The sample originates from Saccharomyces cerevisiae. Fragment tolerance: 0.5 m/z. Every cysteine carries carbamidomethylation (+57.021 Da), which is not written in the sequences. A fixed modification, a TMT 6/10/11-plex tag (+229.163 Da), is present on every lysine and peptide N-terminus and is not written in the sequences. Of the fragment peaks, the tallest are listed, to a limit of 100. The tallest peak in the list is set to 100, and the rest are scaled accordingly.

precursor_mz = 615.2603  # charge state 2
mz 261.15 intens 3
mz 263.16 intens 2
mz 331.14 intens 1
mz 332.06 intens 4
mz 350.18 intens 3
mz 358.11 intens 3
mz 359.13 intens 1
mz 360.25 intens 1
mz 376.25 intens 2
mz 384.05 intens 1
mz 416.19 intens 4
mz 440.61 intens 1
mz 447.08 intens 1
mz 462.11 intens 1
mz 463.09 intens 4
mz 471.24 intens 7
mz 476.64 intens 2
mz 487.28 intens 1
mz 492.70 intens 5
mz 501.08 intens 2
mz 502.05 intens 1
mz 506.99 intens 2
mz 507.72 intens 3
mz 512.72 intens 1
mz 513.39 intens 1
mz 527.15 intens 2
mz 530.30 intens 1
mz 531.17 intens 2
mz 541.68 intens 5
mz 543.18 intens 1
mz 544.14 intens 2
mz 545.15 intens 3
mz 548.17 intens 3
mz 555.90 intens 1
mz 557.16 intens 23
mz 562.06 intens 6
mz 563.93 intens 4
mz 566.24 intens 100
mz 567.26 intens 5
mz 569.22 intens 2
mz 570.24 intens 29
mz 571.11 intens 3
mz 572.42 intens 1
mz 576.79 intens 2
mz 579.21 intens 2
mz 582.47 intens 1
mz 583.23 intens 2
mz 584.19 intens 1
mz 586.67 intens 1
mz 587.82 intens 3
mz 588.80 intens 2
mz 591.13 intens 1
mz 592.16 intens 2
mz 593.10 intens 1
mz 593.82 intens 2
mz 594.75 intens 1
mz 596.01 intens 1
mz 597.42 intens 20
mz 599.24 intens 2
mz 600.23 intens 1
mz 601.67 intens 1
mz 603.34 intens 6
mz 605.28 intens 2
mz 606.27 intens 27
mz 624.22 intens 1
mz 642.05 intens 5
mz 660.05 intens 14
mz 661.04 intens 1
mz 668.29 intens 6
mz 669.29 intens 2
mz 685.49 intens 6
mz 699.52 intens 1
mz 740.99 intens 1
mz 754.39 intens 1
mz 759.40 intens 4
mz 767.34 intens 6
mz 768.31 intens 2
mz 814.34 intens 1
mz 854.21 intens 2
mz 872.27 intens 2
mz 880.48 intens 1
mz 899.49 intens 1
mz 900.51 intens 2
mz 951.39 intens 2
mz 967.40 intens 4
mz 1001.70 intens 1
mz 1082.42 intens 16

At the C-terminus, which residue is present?
E, glutamate.

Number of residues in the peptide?
Peptide length = 9 residues.

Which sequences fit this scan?
1) GALVDS(ph)DDE | 99%

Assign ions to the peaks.
358.11 is b2 | 359.13 is b2 iso1 | 471.24 is b3 | 527.15 is y4-H2O | 545.15 is y4 | 562.06 is y5-H3PO4 | 566.24 is prec-H3PO4²⁺ | 570.24 is b4 | 571.11 is b4 iso1 | 606.27 is prec-H2O²⁺ | 642.05 is y5-H2O | 660.05 is y5 | 685.49 is b5 | 967.40 is b7 | 1082.42 is b8